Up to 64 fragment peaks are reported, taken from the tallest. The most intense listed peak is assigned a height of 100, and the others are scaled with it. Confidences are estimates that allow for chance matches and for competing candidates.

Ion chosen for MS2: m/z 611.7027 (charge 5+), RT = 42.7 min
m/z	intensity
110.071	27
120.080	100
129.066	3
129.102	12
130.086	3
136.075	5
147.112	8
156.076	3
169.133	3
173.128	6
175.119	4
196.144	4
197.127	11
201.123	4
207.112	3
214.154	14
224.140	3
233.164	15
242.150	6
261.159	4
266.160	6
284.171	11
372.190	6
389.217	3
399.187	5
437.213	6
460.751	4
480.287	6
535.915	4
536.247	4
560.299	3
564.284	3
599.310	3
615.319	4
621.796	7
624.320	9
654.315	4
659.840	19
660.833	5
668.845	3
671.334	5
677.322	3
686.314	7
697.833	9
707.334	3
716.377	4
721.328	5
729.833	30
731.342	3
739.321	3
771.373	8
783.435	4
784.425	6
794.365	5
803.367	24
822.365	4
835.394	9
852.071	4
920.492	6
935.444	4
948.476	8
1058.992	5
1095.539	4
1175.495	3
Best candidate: QLFLDAIHPTEAIFSEDRNTM(ox)EPVHK - 0.90
Molecular formula: C135H208N36O43S
Intensity explained: 83%
Bond coverage: 12 of 25
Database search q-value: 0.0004
Source protein: HMG box transcription factor BBX (BBX, Q8WY36)
Protein positions: 774-799
Protein's organism: Homo sapiens
Measured neutral mass: 3053.477 Da
Stretches of unproven order: Q1-L2, L4-H8, P9-A12, R18-E22, P23-V24
Annotation: 147.112 (y1+) | 284.171 (y2+) | 480.287 (y4+) | 564.284 (y9++) | 621.796 (y10++) | 686.314 (y11++) | 729.833 (y12++) | 803.367 (y13++) | 535.915 (y13+++) | 1058.992 (y18++) | 242.150 (b2+) | 389.217 (b3+) | 668.845 (b12++) | 129.102 (y1-H2O+) | 130.086 (y1-NH3+) | 266.160 (y2-H2O+) | 654.315 (y11-CH4SO++) | 697.833 (y12-CH4SO++) | 721.328 (y12-NH3++) | 771.373 (y13-CH4SO++) | 794.365 (y13-H2O++) | 224.140 (b2-H2O+) | 372.190 (b3-NH3+) | 599.310 (b5-H2O+) | 671.334 (b6-NH3+) | 783.435 (b7-H2O+) | 784.425 (b7-NH3+) | 920.492 (b8-H2O+) | 460.751 (b8-H2O++) | 560.299 (b10-NH3++) | 624.320 (b11-H2O++) | 659.840 (b12-H2O++) | 716.377 (b13-H2O++) | 214.154 (a2+) | 169.133 (int(PV-CO)) | 197.127 (int(PV)) | 233.164 (int(LF-CO)) | 261.159 (int(LF)) | 399.187 (int(PTEA)) | 437.213 (int(DAIH)) | 110.071 (imm(H)) | 120.080 (imm(F)) | 536.247 (y13+++ isotope)

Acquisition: Organism of origin: Homo sapiens. Sample details: strain: A549; material: cell lysate immunoprecipitate; genotype: FGFR3 overexpression; extract: anti-FLAG immunoprecipitation. The protease used was trypsin. Spectra from Orbitrap Exploris 480, fragmentation method HCD.